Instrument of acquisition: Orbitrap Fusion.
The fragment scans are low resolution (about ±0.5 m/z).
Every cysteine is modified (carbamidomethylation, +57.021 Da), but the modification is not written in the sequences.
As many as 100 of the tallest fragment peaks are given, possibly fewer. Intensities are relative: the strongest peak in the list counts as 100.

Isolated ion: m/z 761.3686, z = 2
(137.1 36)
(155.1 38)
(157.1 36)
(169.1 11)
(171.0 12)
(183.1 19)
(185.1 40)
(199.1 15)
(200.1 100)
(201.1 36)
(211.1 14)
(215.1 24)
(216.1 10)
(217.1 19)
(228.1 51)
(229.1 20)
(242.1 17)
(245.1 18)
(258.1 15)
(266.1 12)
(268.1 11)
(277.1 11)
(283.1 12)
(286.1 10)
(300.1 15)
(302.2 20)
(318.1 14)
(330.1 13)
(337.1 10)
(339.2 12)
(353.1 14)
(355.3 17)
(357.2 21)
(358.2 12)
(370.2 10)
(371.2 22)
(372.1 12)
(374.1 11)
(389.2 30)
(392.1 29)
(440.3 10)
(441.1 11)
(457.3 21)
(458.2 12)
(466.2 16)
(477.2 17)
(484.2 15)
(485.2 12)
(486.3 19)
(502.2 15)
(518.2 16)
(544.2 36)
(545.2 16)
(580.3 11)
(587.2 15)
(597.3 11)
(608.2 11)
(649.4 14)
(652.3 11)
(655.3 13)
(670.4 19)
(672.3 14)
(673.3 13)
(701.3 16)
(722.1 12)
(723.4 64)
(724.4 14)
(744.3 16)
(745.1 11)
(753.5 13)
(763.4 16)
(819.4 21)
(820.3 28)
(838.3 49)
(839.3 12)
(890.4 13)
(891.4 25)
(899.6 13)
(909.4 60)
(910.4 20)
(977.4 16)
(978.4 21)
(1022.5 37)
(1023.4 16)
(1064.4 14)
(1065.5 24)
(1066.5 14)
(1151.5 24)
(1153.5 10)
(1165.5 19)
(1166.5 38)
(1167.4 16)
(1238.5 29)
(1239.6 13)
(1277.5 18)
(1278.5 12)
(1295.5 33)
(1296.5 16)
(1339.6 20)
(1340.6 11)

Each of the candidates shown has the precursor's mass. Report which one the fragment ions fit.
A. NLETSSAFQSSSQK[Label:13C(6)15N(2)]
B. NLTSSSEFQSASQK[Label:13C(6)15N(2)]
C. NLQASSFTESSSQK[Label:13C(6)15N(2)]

Answer: A

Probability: 99%
Peak identities:
y1 155.1
y2 283.1
y3 370.2
y4 457.3
y5 544.2
y6 672.3
y7 819.4
y8 890.4
y9 977.4
y10 1064.4
y11 1165.5
b2 228.1
b3 357.2
b4 458.2
b5 545.2
b9 978.4
b10 1065.5
y1-H2O 137.1
y2-NH3 266.1
y6-NH3 655.3
y12-NH3 1277.5
b2-NH3 211.1
b3-H2O 339.2
b4-NH3 441.1
a2 200.1
b4-H2O or y4-NH3 440.3
b10 iso1 1066.5
y12-NH3 iso1 1278.5